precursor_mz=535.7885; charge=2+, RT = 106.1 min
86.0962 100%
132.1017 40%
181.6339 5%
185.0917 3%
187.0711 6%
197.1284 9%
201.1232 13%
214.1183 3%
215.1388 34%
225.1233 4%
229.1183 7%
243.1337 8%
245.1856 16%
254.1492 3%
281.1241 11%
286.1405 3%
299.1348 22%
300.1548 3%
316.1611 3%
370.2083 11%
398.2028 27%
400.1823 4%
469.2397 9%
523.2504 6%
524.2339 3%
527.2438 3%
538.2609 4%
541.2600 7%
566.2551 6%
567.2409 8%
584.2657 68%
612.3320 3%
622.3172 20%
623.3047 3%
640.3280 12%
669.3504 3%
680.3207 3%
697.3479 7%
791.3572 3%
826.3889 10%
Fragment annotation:
  132.1017 y1 +L
  245.1856 y2 +L
  243.1337 b2 +EL
  541.2600 b5 +PSN
  640.3280 b6 +V
  826.3889 b8 +AD
  225.1233 b2-H2O
  523.2504 b5-H2O
  524.2339 b5-NH3
  622.3172 b6-H2O
  623.3047 b6-NH3
  215.1388 a2
  612.3320 a6
  185.0917 int PS
  187.0711 int AD
  201.1232 int DL-CO
  214.1183 int NV
  229.1183 int DL
  281.1241 int PSN-H2O
  286.1405 int VAD
  299.1348 int PSN
  300.1548 int ADL
  398.2028 int PSNV
  400.1823 int NVAD
  469.2397 int PSNVA
  584.2657 int PSNVAD
  86.0962 imm L/I
Ranking:
1. ELPSNVADLL	confident
Modifications: none
Molecular formula: C47H79N11O17
Monoisotopic mass: 1069.5655 Da
Explained intensity: 87%
Bonds covered: 5 of 9
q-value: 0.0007
Measured neutral mass: 1069.562 Da
Cleavage: one end was not made by the enzyme
Stretches of unproven order: E1-L2, P3-N5, A7-D8

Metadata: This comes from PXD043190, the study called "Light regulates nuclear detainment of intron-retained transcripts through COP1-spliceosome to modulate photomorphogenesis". The origin of the sample is Arabidopsis thaliana. Sample details: genotype: DCS2 overexpression (YFP tag); treatment: immunoprecipitation bait DCS2 (YFP tag). The digesting enzyme was trypsin. For these measurements the instrument was Orbitrap Fusion and fragmentation was done by HCD.